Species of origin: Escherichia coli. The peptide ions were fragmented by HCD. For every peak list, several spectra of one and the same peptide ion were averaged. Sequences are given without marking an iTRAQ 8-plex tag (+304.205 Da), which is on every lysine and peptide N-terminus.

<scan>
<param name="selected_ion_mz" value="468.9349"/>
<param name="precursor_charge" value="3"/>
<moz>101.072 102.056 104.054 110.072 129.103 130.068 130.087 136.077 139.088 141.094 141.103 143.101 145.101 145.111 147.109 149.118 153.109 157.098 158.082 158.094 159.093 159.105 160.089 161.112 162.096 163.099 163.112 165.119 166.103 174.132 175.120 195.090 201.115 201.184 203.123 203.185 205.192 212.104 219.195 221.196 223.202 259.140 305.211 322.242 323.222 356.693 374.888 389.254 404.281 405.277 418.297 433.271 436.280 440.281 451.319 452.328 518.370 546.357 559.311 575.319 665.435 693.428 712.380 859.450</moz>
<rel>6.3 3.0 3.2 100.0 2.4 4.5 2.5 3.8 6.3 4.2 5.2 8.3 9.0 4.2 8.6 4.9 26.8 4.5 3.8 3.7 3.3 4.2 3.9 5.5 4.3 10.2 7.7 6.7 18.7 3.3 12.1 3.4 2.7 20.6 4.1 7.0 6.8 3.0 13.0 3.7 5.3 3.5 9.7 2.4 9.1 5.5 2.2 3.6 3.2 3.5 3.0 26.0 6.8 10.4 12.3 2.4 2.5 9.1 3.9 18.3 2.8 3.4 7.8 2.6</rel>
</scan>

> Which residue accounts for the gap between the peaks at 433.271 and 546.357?
With a residue mass of 113.084, leucine or isoleucine (L/I) matches the gap of 113.086.

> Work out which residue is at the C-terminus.
Arginine, symbol R.

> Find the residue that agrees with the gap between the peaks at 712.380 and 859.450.
A difference of 147.070 is observed; it matches phenylalanine (F), residue mass 147.068.

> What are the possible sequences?
QLFHGELTR (confidence 99%)

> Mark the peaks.
101.072 (imm(Q)); 102.056 (imm(E)); 110.072 (imm(H)); 158.094 (y1-17); 175.120 (y1); 259.140 (y2-17); 305.211 (whole tag); 356.693 (y6^2); 389.254 (y3); 405.277 (a1); 433.271 (b1); 546.357 (b2); 575.319 (y5); 665.435 (a3); 693.428 (b3); 712.380 (y6); 859.450 (y7)

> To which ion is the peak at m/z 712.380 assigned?
It is y6 at m/z 712.380: the last 6 residues (HGELTR), charge 1+.

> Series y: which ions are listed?
y1, y3, y5, y6 and y7.